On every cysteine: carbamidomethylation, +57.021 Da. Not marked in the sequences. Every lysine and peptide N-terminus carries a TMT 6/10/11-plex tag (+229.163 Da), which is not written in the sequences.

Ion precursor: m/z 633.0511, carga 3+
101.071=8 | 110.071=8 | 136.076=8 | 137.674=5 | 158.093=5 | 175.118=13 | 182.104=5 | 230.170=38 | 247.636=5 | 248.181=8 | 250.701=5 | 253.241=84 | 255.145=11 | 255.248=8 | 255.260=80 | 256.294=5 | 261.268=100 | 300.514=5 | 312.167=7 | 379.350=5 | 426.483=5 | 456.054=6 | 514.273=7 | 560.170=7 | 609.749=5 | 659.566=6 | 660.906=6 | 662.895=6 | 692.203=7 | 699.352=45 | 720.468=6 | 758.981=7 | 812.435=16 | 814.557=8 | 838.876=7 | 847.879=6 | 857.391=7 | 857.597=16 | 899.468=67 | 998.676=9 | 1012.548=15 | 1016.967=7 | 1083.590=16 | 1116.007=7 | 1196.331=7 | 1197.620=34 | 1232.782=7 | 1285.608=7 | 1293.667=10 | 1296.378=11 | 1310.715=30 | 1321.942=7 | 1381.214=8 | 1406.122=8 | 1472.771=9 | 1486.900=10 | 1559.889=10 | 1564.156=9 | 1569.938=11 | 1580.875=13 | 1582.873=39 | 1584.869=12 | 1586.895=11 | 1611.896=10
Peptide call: KLNAISLGQGQGPR
Posterior probability: 99%
Competing matches: nothing close
Mods: only the fixed ones | Molecular formula: C77[13C]8H147N23[15N]2O23 | Monoisotopic mass: 1896.1311 Da | Precursor error: +0.2 ppm | Intensity explained: 31% | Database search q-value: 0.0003 | Neutral mass: 1896.131 Da | Order not shown by the fragments: L2-N3, G8-Q9, G10-P13
Assignments: 101.071 is imm(Q) | 158.093 is y1-NH3 | 175.118 is y1 | 230.170 is tag ion | 255.145 is y2-NH3 | 312.167 is y3-NH3 | 514.273 is y5 | 699.352 is y7 | 812.435 is y8 | 814.557 is b3 | 899.468 is y9 | 998.676 is b5 | 1012.548 is y10 | 1083.590 is y11 | 1310.715 is y13

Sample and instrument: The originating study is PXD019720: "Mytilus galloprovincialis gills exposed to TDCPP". Sample origin: Mytilus galloprovincialis. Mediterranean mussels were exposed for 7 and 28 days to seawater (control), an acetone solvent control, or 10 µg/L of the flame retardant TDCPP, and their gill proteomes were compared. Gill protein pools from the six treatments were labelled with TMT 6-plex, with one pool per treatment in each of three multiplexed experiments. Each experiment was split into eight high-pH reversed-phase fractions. Experimental condition: run type: fraction series; material: gills; mixed conditions: control, solvent control (acetone) and TDCPP 10 µg/L at 7 and 28 days; extract: high pH reversed-phase peptide fraction; fraction: fraction 8. Digest: trypsin. Which instrument? LTQ Orbitrap Elite.